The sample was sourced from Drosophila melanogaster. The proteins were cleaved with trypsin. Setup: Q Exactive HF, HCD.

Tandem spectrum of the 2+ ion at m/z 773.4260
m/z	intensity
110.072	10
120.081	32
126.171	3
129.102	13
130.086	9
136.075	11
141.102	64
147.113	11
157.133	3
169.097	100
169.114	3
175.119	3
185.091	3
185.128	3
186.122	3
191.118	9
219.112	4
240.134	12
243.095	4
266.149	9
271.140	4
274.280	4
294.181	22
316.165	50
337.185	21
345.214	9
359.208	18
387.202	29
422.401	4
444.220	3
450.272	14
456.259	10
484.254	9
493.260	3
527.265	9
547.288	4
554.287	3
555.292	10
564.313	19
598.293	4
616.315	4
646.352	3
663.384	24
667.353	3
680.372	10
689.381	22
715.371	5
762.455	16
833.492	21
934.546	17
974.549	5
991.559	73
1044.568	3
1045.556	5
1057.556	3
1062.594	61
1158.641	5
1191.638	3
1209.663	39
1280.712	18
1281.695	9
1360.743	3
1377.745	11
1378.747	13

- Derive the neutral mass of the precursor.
  Evaluating 2 × (m/z − 1.00728) gives 1544.837 Da.

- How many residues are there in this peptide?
  Number of residues: 16.

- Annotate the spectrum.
  147.113: y1 +K | 294.181: y2 +F | 450.272: y4 +GV | 564.313: y5 +N | 663.384: y6 +V | 762.455: y7 +V | 833.492: y8 +A | 934.546: y9 +T | 991.559: y10 +G | 1062.594: y11 +A | 1209.663: y12 +F | 1280.712: y13 +A | 1377.745: y14 +P | 689.381: y14²⁺ | 169.097: b2 +PA | 266.149: b3 +P | 337.185: b4 +A | 484.254: b5 +F | 555.292: b6 +A | 129.102: y1-H2O | 130.086: y1-NH3 | 547.288: y5-NH3 | 646.352: y6-NH3 | 1045.556: y11-NH3 | 1191.638: y12-H2O | 1360.743: y14-NH3 | 680.372: y14-H2O²⁺ | 141.102: a2 | 456.259: a5 | 191.118: internal-AF-CO | 219.112: internal-AF | 240.134: internal-APA | 271.140: internal-VNG | 316.165: internal-PAF | 387.202: internal-APAF | 120.081: imm(F) | 1378.747: y14 isotope

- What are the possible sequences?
  #1 PAPAFAGTAVVNGVFK, 99%

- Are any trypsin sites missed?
  There are none.

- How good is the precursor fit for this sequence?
  Since the calculated m/z is 773.4248, the error works out to +1.5 ppm.